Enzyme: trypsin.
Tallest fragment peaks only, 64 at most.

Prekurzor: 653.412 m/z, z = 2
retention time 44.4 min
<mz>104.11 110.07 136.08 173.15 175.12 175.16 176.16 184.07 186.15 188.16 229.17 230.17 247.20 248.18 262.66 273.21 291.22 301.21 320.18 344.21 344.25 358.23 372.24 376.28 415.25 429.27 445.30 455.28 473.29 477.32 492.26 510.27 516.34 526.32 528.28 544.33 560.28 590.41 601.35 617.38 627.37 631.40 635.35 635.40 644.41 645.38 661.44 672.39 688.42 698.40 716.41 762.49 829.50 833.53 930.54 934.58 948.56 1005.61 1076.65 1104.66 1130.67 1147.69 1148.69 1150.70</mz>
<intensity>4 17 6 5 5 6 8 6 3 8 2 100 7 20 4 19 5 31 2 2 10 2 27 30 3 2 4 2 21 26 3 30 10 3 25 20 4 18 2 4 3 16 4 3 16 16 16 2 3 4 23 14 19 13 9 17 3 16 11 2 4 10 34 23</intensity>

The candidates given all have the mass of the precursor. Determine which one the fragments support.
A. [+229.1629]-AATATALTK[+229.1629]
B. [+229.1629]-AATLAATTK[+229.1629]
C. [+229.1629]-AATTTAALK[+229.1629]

Selected: A, [+229.1629]-AATATALTK[+229.1629]. Matched b and y ions by option: 16 for A, 10 for B and 8 for C.

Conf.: very high, 99%
Assigned peaks:
230.17 cleaved tag
273.21 a1
301.21 b1
344.25 a2
372.24 b2
376.28 y1
445.30 a3
455.28 b3-H2O
473.29 b3
477.32 y2
526.32 b4-H2O
544.33 b4
590.41 y3
617.38 a5
627.37 b5-H2O
644.41 p-H2O^2
645.38 b5
661.44 y4
688.42 a6
698.40 b6-H2O
716.41 b6
762.49 y5
829.50 b7
833.53 y6
930.54 b8
934.58 y7
1005.61 y8